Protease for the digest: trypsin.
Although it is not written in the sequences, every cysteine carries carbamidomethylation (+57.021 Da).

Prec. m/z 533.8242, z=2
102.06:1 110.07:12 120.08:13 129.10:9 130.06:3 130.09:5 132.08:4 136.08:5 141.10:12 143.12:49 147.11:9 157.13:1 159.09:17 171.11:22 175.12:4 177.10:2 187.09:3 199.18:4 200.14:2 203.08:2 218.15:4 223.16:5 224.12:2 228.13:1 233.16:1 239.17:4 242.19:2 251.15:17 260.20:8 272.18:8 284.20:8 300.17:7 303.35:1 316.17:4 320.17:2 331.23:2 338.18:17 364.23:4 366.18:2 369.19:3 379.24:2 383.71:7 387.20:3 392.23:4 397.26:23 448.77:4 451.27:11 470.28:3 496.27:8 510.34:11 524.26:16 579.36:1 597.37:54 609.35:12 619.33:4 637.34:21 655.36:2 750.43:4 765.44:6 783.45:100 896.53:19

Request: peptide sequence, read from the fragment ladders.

For the precursor at m/z 533.8242 in charge state 2+, the neutral mass is 1065.634 Da.

Reading the y ions from the C-terminus, with water plus a proton (19.018) as the start:
y1 147.11: +128.09 = K
y2 260.20: +113.09 = L/I
y3 397.26: +137.06 = H
y4 510.34: +113.08 = L/I
y5 597.37: +87.03 = S
y6 783.45: +186.08 = W
y7 896.53: +113.08 = L/I
Difference between MH+ and the last y ion: 170.11 = a mass that would fit A + V, or G + L/I

b ions: N-terminus first, starting mass one proton (1.007):
b2 171.11: +170.10 = a mass that would fit A + V, or G + L/I
b3 284.20: +113.09 = L/I
b4 470.28: +186.08 = W

Partial sequence: [170.10 Da]LWSLHLK. L = Leu or Ile.

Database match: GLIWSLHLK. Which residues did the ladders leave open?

170.10: GL, 170.106 by calculation
Its calculated mass is 1065.634 Da, and the precursor gives 1065.634.

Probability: 99%
Interpreted peaks: y1 147.11; y2 260.20; y3 397.26; y4 510.34; y5 597.37; y6 783.45; y6++ 392.23; y7 896.53; y7++ 448.77; b2 171.11; b3 284.20; b4 470.28; y1-H2O 129.10; y1-NH3 130.09; y2-H2O 242.19; y3-H2O 379.24; y5-H2O 579.36; y6-H2O 765.44; y6-NH3++ 383.71; a2 143.12; int. LH-CO 223.16; int. LH 251.15; int. IW-CO 272.18; int. IW 300.17; int. SLH-H2O 320.17; int. SLH 338.18; int. LHL 364.23; int. IWS-H2O 369.19; int. IWS 387.20; int. SLHL 451.27; int. WSLH 524.26; imm(H) 110.07; imm(W) 159.09